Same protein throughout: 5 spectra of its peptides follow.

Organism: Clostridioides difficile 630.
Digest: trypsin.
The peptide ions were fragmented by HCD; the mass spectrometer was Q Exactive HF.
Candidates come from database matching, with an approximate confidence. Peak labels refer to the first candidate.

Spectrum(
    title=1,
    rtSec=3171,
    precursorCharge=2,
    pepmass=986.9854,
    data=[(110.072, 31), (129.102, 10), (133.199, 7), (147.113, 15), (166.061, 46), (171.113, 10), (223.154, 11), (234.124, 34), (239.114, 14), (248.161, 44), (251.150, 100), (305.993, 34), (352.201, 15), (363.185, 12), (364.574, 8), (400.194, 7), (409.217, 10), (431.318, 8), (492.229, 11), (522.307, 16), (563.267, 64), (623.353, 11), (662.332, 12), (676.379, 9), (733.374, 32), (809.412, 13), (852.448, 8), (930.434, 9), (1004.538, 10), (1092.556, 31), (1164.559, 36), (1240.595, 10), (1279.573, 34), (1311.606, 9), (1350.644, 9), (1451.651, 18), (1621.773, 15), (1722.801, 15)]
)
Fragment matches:
| m/z | ion |
|---|---|
| 147.113 | y1 |
| 248.161 | y2 |
| 363.185 | y3 |
| 492.229 | y4 |
| 563.267 | y5 |
| 662.332 | y6 |
| 733.374 | y7 |
| 1004.538 | y10 |
| 1164.559 | y11 |
| 1279.573 | y12 |
| 1350.644 | y13 |
| 1451.651 | y14 |
| 1621.773 | y16 |
| 1722.801 | y17 |
| 930.434 | y18^2 |
| 251.150 | b2 |
| 352.201 | b3 |
| 409.217 | b4 |
| 522.307 | b5 |
| 623.353 | b6 |
| 809.412 | b8 |
| 1240.595 | b12 |
| 129.102 | y1-H2O |
| 676.379 | b7-H2O |
| 223.154 | a2 |
| 171.113 | int(GL) |
| 239.114 | int(HT) |
| 110.072 | Imm-H |
Peptide: IHTGLTADC(cam)TGLAVAEDTK
Assignment confidence: 0.99

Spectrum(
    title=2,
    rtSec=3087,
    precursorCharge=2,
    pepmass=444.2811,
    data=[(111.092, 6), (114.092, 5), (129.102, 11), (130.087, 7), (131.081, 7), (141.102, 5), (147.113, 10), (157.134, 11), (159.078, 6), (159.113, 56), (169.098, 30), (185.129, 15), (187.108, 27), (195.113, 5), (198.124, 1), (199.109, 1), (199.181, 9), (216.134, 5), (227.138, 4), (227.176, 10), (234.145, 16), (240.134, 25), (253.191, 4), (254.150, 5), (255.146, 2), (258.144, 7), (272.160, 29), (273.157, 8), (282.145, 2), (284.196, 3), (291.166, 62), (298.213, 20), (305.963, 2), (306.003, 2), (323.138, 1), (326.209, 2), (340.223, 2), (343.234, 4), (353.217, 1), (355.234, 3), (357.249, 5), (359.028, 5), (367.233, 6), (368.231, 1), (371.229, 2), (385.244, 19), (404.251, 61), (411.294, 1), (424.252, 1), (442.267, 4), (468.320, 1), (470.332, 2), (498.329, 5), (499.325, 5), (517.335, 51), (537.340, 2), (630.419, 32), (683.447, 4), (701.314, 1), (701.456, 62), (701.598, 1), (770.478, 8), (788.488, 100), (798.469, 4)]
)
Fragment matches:
| m/z | ion |
|---|---|
| 147.113 | y1 |
| 234.145 | y2 |
| 291.166 | y3 |
| 404.251 | y4 |
| 517.335 | y5 |
| 630.419 | y6 |
| 701.456 | y7 |
| 788.488 | y8 |
| 187.108 | b2 |
| 258.144 | b3 |
| 371.229 | b4 |
| 129.102 | y1-H2O |
| 130.087 | y1-NH3 |
| 216.134 | y2-H2O |
| 273.157 | y3-H2O |
| 499.325 | y5-H2O |
| 683.447 | y7-H2O |
| 770.478 | y8-H2O |
| 169.098 | b2-H2O |
| 240.134 | b3-H2O |
| 353.217 | b4-H2O |
| 159.113 | a2 |
| 343.234 | a4 |
| 131.081 | int(SA-CO) |
| 157.134 | int(AL-CO) |
| 159.078 | int(SA) |
| 185.129 | int(AL) |
| 199.181 | int(LL-CO) |
| 227.176 | int(LL) |
| 254.150 | int(SAL-H2O) |
| 272.160 | int(SAL) |
| 284.196 | int(LLG) |
| 298.213 | int(ALL) |
| 385.244 | int(SALL) |
| 411.294 | int(ALLL) |
Peptide: VSALLLGSK
Assignment confidence: 0.99

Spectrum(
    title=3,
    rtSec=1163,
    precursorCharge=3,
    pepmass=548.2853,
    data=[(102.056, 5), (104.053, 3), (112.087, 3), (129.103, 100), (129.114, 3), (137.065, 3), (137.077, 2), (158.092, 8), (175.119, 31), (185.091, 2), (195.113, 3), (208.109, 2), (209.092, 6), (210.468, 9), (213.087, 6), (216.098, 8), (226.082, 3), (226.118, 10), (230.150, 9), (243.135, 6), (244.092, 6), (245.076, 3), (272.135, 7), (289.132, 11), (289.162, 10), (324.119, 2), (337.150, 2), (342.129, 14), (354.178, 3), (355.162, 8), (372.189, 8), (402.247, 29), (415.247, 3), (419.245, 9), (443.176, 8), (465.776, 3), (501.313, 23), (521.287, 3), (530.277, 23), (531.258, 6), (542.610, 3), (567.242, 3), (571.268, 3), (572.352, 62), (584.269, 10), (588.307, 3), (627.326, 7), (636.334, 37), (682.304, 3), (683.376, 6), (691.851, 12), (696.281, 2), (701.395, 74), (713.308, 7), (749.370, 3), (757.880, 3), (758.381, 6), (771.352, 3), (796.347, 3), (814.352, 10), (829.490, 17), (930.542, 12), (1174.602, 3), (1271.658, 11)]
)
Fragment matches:
| m/z | ion |
|---|---|
| 175.119 | y1 |
| 289.162 | y2 |
| 402.247 | y3 |
| 501.313 | y4 |
| 572.352 | y5 |
| 701.395 | y6 |
| 829.490 | y7 |
| 415.247 | y7^2 |
| 930.542 | y8 |
| 465.776 | y8^2 |
| 1174.602 | y10 |
| 1271.658 | y11 |
| 636.334 | y11^2 |
| 757.880 | y13^2 |
| 372.189 | b3 |
| 584.269 | b5 |
| 713.308 | b6 |
| 814.352 | b7 |
| 158.092 | y1-NH3 |
| 272.135 | y2-NH3 |
| 683.376 | y6-H2O |
| 521.287 | y9-H2O^2 |
| 627.326 | y11-H2O^2 |
| 691.851 | y12-H2O^2 |
| 749.370 | y13-NH3^2 |
| 226.118 | b2-NH3 |
| 354.178 | b3-H2O |
| 355.162 | b3-NH3 |
| 567.242 | b5-NH3 |
| 696.281 | b6-NH3 |
| 796.347 | b7-H2O |
| 542.610 | precursor-NH3^3 |
| 185.091 | int(PD-CO) |
| 213.087 | int(PD) |
| 216.098 | int(NE-CO) |
| 226.082 | int(NE-H2O) |
| 230.150 | int(TK) |
| 244.092 | int(NE) |
| 245.076 | int(DE) |
| 324.119 | int(EPD-H2O) |
| 342.129 | int(EPD) |
| 443.176 | int(PDET) |
| 102.056 | Imm-E |
| 112.087 | Imm-R-NH3 |
| 129.114 | Imm-R |
Peptide: KNEPDETKEAVINR
Assignment confidence: 0.99

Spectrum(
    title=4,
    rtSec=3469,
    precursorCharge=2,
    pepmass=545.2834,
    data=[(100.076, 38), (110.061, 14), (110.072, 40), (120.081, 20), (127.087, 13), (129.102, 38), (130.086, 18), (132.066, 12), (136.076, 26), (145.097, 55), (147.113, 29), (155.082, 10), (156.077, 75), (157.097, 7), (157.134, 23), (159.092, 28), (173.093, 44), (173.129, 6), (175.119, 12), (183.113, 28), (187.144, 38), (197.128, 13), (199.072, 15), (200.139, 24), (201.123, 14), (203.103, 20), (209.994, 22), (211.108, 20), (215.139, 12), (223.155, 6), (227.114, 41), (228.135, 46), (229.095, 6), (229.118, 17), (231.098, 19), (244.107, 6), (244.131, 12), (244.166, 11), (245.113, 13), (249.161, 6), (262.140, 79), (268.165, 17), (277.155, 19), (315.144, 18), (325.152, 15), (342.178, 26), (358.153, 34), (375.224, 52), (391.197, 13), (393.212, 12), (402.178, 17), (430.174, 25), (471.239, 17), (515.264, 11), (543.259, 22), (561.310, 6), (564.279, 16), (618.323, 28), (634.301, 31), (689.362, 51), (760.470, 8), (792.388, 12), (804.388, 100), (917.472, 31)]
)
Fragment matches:
| m/z | ion |
|---|---|
| 147.113 | y1 |
| 262.140 | y2 |
| 375.224 | y3 |
| 618.323 | y5 |
| 689.362 | y6 |
| 804.388 | y7 |
| 917.472 | y8 |
| 173.093 | b2 |
| 129.102 | y1-H2O |
| 130.086 | y1-NH3 |
| 244.131 | y2-H2O |
| 245.113 | y2-NH3 |
| 155.082 | b2-H2O |
| 268.165 | b3-H2O |
| 145.097 | a2 |
| 315.144 | int(AGW) |
| 430.174 | int(DAGW) |
| 159.092 | Imm-W |
Peptide: ATIDAGWLDK
Assignment confidence: 0.99

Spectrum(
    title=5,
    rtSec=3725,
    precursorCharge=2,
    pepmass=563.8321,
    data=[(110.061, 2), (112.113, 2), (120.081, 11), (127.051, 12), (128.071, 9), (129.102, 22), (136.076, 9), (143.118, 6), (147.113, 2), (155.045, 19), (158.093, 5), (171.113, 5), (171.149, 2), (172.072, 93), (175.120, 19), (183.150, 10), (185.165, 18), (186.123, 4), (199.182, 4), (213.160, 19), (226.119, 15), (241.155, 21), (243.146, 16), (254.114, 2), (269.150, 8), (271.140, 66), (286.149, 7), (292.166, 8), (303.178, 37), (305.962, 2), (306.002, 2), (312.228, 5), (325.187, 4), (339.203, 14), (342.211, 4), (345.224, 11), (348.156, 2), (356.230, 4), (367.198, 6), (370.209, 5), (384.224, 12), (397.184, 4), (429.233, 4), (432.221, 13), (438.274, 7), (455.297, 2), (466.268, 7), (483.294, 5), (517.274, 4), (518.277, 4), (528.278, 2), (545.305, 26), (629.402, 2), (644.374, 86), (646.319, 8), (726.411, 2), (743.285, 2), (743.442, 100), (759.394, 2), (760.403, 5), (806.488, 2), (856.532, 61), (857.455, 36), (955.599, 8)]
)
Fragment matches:
| m/z | ion |
|---|---|
| 175.120 | y1 |
| 303.178 | y2 |
| 432.221 | y3 |
| 545.305 | y4 |
| 644.374 | y5 |
| 743.442 | y6 |
| 856.532 | y7 |
| 955.599 | y8 |
| 172.072 | b2 |
| 271.140 | b3 |
| 384.224 | b4 |
| 483.294 | b5 |
| 158.093 | y1-NH3 |
| 286.149 | y2-NH3 |
| 528.278 | y4-NH3 |
| 726.411 | y6-NH3 |
| 155.045 | b2-NH3 |
| 254.114 | b3-NH3 |
| 367.198 | b4-NH3 |
| 466.268 | b5-NH3 |
| 243.146 | a3 |
| 356.230 | a4 |
| 455.297 | a5 |
| 185.165 | int(VL-CO) |
| 213.160 | int(VL) |
| 312.228 | int(VLV) |
Peptide: GNVLVVIEQR
Assignment confidence: 0.99

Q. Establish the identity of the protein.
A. Electron transfer flavoprotein subunit alpha (etfA3, Q18AQ5).

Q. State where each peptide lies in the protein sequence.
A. GNVLVVIEQR (2-11), VSALLLGSK (37-45), IHTGLTADCTGLAVAEDTK (112-130), KNEPDETKEAVINR (166-179), ATIDAGWLDK (244-253).

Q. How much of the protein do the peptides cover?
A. That is 62 of 336 residues, so 18%.